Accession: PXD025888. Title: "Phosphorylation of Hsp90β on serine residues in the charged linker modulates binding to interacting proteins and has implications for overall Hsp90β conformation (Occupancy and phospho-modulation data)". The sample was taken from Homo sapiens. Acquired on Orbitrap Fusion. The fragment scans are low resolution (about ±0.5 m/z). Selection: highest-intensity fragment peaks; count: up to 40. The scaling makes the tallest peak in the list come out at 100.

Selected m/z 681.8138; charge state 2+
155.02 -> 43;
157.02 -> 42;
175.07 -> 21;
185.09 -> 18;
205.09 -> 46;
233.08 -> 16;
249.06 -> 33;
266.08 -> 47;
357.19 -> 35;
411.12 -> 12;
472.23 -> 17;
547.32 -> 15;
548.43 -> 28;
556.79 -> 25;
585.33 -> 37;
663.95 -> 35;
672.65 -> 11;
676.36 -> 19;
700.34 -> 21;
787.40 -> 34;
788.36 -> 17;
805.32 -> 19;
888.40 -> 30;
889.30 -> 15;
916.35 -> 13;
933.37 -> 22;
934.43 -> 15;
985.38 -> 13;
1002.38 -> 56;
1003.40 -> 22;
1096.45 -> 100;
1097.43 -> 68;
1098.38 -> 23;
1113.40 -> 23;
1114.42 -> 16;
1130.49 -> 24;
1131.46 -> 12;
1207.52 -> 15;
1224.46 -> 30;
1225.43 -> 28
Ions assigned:
1002.38 → y9
205.09 → a2
585.33 → y5
357.19 → y3
787.40 → y7
888.40 → y8
556.79 → y10-H2O(2+)
1130.49 → y10
1113.40 → y10-NH3
1003.40 → y9+i
700.34 → y6
185.09 → y1
788.36 → y7+i
472.23 → y4
233.08 → b2
1114.42 → y10-NH3+i
889.30 → y8+i
985.38 → y9-NH3
1131.46 → y10+i
672.65 → precursor-H2O(2+)
Interpretation: TMQNTSDLDTAR[Label:13C(6)15N(4)] (very strong, 99%)
Elemental formula: C46[13C]6H89N13[15N]4O23S; Precursor mass error: +0.7 ppm; Matched intensity: 44%; From protein: Junction plakoglobin (JUP, P14923); Taxon: Homo sapiens; Measured neutral mass: 1361.613 Da; Order taken from the database: T1-M2, T10-A11